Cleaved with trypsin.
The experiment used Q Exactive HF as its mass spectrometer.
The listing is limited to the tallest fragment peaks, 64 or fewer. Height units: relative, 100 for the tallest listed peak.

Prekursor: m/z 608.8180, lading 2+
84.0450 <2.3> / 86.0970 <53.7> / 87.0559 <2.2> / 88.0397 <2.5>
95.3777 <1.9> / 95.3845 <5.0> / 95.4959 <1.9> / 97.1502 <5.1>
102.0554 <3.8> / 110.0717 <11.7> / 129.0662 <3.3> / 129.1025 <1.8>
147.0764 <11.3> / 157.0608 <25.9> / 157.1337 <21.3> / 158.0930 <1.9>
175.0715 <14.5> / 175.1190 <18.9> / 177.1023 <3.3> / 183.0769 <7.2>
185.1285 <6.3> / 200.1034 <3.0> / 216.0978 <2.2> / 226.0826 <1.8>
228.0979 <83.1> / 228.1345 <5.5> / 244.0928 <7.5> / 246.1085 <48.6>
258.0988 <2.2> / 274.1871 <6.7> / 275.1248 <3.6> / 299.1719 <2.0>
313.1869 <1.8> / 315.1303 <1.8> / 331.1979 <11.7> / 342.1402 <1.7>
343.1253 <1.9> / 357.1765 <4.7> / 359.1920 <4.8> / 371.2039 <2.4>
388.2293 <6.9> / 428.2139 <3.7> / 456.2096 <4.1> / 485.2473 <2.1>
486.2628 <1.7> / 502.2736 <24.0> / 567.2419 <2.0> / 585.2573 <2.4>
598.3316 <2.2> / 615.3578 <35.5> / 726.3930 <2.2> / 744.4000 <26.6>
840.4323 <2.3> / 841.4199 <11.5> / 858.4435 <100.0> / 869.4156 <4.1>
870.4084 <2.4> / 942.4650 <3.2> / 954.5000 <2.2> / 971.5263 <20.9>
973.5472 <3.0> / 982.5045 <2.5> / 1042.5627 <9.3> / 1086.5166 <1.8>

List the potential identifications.
SSAINELNNVR, confident

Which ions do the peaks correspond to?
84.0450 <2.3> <imm E-H2O> / 86.0970 <53.7> <imm L/I> / 87.0559 <2.2> <imm N> / 88.0397 <2.5> <?>
95.3777 <1.9> <?> / 95.3845 <5.0> <?> / 95.4959 <1.9> <?> / 97.1502 <5.1> <?>
102.0554 <3.8> <imm E> / 110.0717 <11.7> <?> / 129.0662 <3.3> <?> / 129.1025 <1.8> <?>
147.0764 <11.3> <a2> / 157.0608 <25.9> <b2-H2O> / 157.1337 <21.3> <internal AI-CO> / 158.0930 <1.9> <y1-NH3>
175.0715 <14.5> <b2> / 175.1190 <18.9> <y1> / 177.1023 <3.3> <?> / 183.0769 <7.2> <?>
185.1285 <6.3> <internal AI> / 200.1034 <3.0> <?> / 216.0978 <2.2> <internal NE-CO> / 226.0826 <1.8> <internal NE-H2O>
228.0979 <83.1> <b3-H2O> / 228.1345 <5.5> <internal IN> / 244.0928 <7.5> <internal NE> / 246.1085 <48.6> <b3>
258.0988 <2.2> <?> / 274.1871 <6.7> <y2> / 275.1248 <3.6> <?> / 299.1719 <2.0> <internal AIN>
313.1869 <1.8> <?> / 315.1303 <1.8> <?> / 331.1979 <11.7> <a4> / 342.1402 <1.7> <?>
343.1253 <1.9> <?> / 357.1765 <4.7> <internal INE> / 359.1920 <4.8> <b4> / 371.2039 <2.4> <y3-NH3>
388.2293 <6.9> <y3> / 428.2139 <3.7> <internal AINE> / 456.2096 <4.1> <b5-NH3> / 485.2473 <2.1> <y4-NH3>
486.2628 <1.7> <y8²⁺> / 502.2736 <24.0> <y4> / 567.2419 <2.0> <?> / 585.2573 <2.4> <b6-NH3>
598.3316 <2.2> <y5-NH3> / 615.3578 <35.5> <y5> / 726.3930 <2.2> <y6-H2O> / 744.4000 <26.6> <y6>
840.4323 <2.3> <y7-H2O> / 841.4199 <11.5> <y7-NH3> / 858.4435 <100.0> <y7> / 869.4156 <4.1> <?>
870.4084 <2.4> <?> / 942.4650 <3.2> <?> / 954.5000 <2.2> <y8-NH3> / 971.5263 <20.9> <y8>
973.5472 <3.0> <?> / 982.5045 <2.5> <?> / 1042.5627 <9.3> <y9> / 1086.5166 <1.8> <?>